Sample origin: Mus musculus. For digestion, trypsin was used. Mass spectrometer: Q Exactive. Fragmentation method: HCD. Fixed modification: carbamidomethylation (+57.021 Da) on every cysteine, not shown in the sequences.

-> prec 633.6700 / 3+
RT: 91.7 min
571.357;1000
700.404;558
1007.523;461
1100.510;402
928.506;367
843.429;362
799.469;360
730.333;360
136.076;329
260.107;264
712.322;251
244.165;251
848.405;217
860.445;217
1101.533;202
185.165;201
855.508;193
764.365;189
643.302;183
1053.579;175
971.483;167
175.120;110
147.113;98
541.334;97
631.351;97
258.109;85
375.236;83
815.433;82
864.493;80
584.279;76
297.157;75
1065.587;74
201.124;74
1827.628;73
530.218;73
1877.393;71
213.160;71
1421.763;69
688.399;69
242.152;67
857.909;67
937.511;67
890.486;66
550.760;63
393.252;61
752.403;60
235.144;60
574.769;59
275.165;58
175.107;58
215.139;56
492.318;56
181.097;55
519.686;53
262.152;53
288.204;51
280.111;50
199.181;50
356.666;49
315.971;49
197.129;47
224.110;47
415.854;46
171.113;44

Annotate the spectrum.
y1 175.120 | y2 262.152 | y3 375.236 | y5 571.357 | y6 700.404 | y7 799.469 | y8 928.506 | b4 530.218 | b5 643.302 | b6 730.333 | b7 843.429 | b8 971.483 | b9 1100.510 | b9²⁺ 550.760 | b6-H2O 712.322 | b6-H2O²⁺ 356.666 | a7 815.433 | VI-CO internal 185.165 | PV internal 197.129 | IS internal 201.124 | VI internal 213.160 | LQ internal 242.152 | QE internal 258.109

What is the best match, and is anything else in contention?
DREEISLQEVEPVISR, probability 99%

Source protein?
Torsin-2A (Tor2a, Q8R1J9), residues 218 to 233.

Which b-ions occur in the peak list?
b4, b5, b6, b7, b8 and b9.

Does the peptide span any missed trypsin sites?
The number of missed sites is 1: after R2.